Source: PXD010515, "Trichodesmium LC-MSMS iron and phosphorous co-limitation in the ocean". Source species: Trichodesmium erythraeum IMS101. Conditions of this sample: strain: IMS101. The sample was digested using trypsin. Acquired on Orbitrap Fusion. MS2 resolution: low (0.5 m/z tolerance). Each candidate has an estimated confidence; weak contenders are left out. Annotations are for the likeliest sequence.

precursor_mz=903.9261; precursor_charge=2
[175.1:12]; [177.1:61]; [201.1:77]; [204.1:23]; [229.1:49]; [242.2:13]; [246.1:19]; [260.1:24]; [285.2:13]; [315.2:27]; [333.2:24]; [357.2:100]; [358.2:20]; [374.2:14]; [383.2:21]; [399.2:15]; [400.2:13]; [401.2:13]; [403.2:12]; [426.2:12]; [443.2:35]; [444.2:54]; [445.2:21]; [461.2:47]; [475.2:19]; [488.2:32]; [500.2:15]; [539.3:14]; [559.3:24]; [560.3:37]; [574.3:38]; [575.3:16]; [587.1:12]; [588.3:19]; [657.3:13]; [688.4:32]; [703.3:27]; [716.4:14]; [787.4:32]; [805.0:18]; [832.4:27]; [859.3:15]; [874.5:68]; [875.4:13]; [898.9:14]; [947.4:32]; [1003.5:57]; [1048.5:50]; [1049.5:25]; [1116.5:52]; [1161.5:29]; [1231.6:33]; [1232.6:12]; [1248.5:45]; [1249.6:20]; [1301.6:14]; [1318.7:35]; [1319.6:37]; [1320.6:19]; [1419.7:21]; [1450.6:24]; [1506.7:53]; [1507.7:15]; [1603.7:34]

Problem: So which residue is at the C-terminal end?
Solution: That is lysine (K).

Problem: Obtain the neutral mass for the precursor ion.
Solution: 1805.838 Da, which is the difference m/z − 1.00728 multiplied by 2.

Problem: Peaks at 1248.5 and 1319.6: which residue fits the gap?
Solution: The spacing of 71.1 matches alanine (A), whose residue mass is 71.0.

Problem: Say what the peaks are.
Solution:
201.1: a2
204.1: y2
229.1: b2
315.2: y3-H2O
333.2: y3
357.2: b3
358.2: b3 M+1
443.2: y4-H2O
444.2: y4-NH3
445.2: y4-NH3 M+1
461.2: y4
488.2: b4
559.3: b5
574.3: y5
575.3: y5 M+1
703.3: y6
832.4: y7
947.4: y8
1048.5: y9
1049.5: y9 M+1
1161.5: y10
1248.5: y11
1249.6: y11 M+1
1301.6: y12-H2O
1319.6: y12
1320.6: y12 M+1
1450.6: y13
1603.7: b14

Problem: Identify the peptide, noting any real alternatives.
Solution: DLQMASLTDEEIQEGK (secure, 99%)

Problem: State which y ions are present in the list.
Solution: y2, y3, y4, y5, y6, y7, y8, y9, y10, y11, y12 and y13.

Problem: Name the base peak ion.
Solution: m/z 357.2 is labelled b3, which refers to the first 3 residues (DLQ), charge 1+.

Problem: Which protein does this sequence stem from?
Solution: Lipoprotein (Tery_0260, Q119T0), residues 83 to 98.

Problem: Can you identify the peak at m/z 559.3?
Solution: m/z 559.3 is labelled b5, which refers to the first 5 residues (DLQMA), charge 1+.